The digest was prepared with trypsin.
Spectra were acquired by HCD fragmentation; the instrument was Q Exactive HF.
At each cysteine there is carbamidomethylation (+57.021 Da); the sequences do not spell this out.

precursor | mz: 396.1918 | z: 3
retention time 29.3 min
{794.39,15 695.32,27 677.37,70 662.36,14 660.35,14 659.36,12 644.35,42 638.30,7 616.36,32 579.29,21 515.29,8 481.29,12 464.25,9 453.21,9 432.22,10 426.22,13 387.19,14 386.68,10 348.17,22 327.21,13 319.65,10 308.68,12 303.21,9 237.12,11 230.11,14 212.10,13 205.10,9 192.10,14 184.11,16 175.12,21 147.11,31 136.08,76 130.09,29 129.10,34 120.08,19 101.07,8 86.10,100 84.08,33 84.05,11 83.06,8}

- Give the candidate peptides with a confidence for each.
  YTQVGPDHNR
P(correct): 99%

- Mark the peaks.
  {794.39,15 [y7] 695.32,27 [y6] 677.37,70 [unassigned] 662.36,14 [unassigned] 660.35,14 [unassigned] 659.36,12 [unassigned] 644.35,42 [unassigned] 638.30,7 [y5] 616.36,32 [unassigned] 579.29,21 [unassigned] 515.29,8 [unassigned] 481.29,12 [unassigned] 464.25,9 [unassigned] 453.21,9 [y8-NH3++] 432.22,10 [unassigned] 426.22,13 [y3] 387.19,14 [unassigned] 386.68,10 [unassigned] 348.17,22 [y6++] 327.21,13 [unassigned] 319.65,10 [y5++] 308.68,12 [unassigned] 303.21,9 [unassigned] 237.12,11 [a2] 230.11,14 [unassigned] 212.10,13 [unassigned] 205.10,9 [y3-NH3++] 192.10,14 [unassigned] 184.11,16 [unassigned] 175.12,21 [y1] 147.11,31 [unassigned] 136.08,76 [Y immonium] 130.09,29 [unassigned] 129.10,34 [unassigned] 120.08,19 [unassigned] 101.07,8 [Q immonium] 86.10,100 [unassigned] 84.08,33 [unassigned] 84.05,11 [Q-NH3 immonium] 83.06,8 [unassigned]}

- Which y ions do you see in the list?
  y1, y3, y5, y6 and y7.

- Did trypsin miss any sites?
  None present.

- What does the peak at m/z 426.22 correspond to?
  The ion y3 gives the peak at m/z 426.22; it corresponds to the last 3 residues (HNR), charge 1+.

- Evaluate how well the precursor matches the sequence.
  The deviation from the calculated m/z of 396.1915 is +0.7 ppm.